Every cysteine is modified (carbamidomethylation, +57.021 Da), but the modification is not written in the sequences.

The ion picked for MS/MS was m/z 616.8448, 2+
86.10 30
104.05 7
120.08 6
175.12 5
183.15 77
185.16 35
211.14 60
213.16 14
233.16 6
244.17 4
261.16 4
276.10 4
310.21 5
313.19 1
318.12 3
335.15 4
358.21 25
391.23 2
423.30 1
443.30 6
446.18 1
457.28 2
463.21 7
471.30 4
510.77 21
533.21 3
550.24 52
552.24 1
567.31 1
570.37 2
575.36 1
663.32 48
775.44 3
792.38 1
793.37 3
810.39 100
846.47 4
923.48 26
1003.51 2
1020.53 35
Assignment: VLPLFISQCR
Confidence: 99%
Not ruled out: none found
Calculated monoisotopic mass: 1231.6747 Da
Mass error: +0.3 ppm
Bonds covered: 9 of 9
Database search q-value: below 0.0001
Measured neutral mass: 1231.675 Da
Identified fragments:
810.39	y6
183.15	int. LP-CO
211.14	int. LP
550.24	y4
663.32	y5
185.16	a2
1020.53	y8
86.10	immonium L/I
923.48	y7
358.21	int. PLF
510.77	y8++
213.16	b2
463.21	y3
233.16	int. LF-CO
120.08	immonium F
310.21	b3
175.12	y1
471.30	int. LPLF
261.16	int. LF
335.15	y2
318.12	y2-NH3
533.21	y4-NH3
793.37	y6-NH3
570.37	b5
1003.51	y8-NH3
446.18	y3-NH3
567.31	y9++
792.38	y6-H2O
423.30	b4
Another precursor seems to contribute: SGMLAAEAIFPK/2 at m/z 617.83, with y2 244.17, b3 276.10, y3 391.23, y5 575.36, y7 775.44, y8 846.47

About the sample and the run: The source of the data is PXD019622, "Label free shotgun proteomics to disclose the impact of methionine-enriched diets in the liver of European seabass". The material is from Dicentrarchus labrax. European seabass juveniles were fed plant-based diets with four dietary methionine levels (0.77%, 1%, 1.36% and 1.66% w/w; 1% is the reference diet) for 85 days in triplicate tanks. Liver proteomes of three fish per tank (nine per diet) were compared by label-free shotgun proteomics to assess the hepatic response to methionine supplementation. Conditions of this sample: material: liver; time: 85 days of feeding. Proteins were digested with trypsin. Measurements were performed with Q Exactive as the instrument.